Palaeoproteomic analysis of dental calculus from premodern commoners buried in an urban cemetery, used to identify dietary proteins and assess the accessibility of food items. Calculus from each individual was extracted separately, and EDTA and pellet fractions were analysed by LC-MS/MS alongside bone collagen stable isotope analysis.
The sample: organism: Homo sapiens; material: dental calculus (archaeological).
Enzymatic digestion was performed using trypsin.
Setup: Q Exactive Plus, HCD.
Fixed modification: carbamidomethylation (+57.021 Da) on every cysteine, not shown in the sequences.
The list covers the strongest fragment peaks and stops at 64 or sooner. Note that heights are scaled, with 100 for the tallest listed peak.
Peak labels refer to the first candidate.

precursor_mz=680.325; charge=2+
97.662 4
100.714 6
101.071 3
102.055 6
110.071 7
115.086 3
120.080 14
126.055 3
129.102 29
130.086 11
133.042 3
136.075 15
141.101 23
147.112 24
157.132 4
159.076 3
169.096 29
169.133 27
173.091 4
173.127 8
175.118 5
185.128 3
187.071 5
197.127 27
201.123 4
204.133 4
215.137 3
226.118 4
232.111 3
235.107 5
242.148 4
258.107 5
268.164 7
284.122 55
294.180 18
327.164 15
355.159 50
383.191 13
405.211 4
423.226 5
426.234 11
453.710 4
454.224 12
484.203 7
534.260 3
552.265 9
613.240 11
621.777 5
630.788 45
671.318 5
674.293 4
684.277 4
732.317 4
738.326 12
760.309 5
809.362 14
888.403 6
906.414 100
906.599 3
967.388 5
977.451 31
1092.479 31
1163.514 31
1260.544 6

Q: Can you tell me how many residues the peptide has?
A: Its length is 13 residues.

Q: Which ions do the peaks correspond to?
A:
- 147.112: y1 +K
- 294.180: y2 +F
- 423.226: y3 +E
- 552.265: y4 +Q[Deamidated]
- 738.326: y6 +GE
- 809.362: y7 +A
- 906.414: y8 +P
- 453.710: y8^2
- 977.451: y9 +A
- 1092.479: y10 +D
- 1163.514: y11 +A
- 630.788: y12^2 +P
- 197.127: b2 +VP
- 268.164: b3 +A
- 383.191: b4 +D
- 454.224: b5 +A
- 129.102: y1-H2O
- 130.086: y1-NH3
- 405.211: y3-H2O
- 888.403: y8-H2O
- 621.777: y12-H2O^2
- 169.133: a2
- 426.234: a5
- 671.318: parent-H2O^2
- 141.101: internal PA-CO
- 159.076: internal AD-CO
- 169.096: internal PA
- 187.071: internal AD
- 226.118: internal PAG
- 258.107: internal ADA
- 284.122: internal PAD
- 355.159: internal PADA
- 484.203: internal PAGEQ[Deamidated]
- 613.240: internal PAGEQ[Deamidated]E
- 102.055: immonium E
- 120.080: immonium F

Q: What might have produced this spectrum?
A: VPADAPAGEQ[Deamidated]EFK (99%)

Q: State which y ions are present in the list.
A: y1, y2, y3, y4, y6, y7, y8, y9, y10, y11 and y12.

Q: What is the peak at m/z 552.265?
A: At m/z 552.265: y4, corresponding to the last 4 residues (QEFK), charge 1+.

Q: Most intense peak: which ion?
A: The peak at m/z 906.414 comes from y8, that is, the last 8 residues (PAGEQEFK), charge 1+.